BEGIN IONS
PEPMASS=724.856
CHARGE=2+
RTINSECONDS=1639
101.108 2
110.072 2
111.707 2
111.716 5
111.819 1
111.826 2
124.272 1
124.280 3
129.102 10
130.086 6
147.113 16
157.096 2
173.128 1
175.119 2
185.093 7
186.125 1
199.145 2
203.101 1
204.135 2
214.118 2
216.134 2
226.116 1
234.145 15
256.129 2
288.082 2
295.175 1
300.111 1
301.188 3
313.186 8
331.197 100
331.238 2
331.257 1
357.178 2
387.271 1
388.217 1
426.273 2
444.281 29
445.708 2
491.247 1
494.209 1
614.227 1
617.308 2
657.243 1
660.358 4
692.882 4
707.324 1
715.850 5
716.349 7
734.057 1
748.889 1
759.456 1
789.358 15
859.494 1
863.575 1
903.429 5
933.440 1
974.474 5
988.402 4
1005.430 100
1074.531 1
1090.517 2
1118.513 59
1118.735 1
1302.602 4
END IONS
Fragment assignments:
147.11 → y1
234.15 → y2
331.20 → y3
444.28 → y4
660.36 → y6
617.31 → b5
789.36 → b7
445.71 → b8^2+
1005.43 → b9
1118.51 → b10
1302.60 → b12
129.10 → y1-H2O
130.09 → y1-NH3
216.13 → y2-H2O
313.19 → y3-H2O
426.27 → y4-H2O
988.40 → b9-NH3
494.21 → b9-H2O^2+
1090.52 → a10
715.85 → p-H2O^2+
716.35 → p-NH3^2+
157.10 → int PS-CO
185.09 → int PS
101.11 → immonium K
Sequence: RLESMGDTDIPSK (99%)
Theoretical neutral mass: 1447.6977 Da; Share of listed intensity explained: 85%; Cleavages seen: 7 of 12; Source protein: Transcriptional repressor NrdR (nrdR, A1B2B8); Residues: 94-106; Organism: Paracoccus denitrificans; Neutral mass: 1447.697 Da; Order not shown by the fragments: R1-M5, G6-D7

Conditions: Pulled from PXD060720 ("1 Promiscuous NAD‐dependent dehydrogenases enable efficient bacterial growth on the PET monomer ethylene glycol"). Taxon: Paracoccus denitrificans SD1. Sample details: material: cells. The digestion used trypsin. The measurements used Orbitrap Exploris 480 as the mass spectrometer and HCD for fragmentation.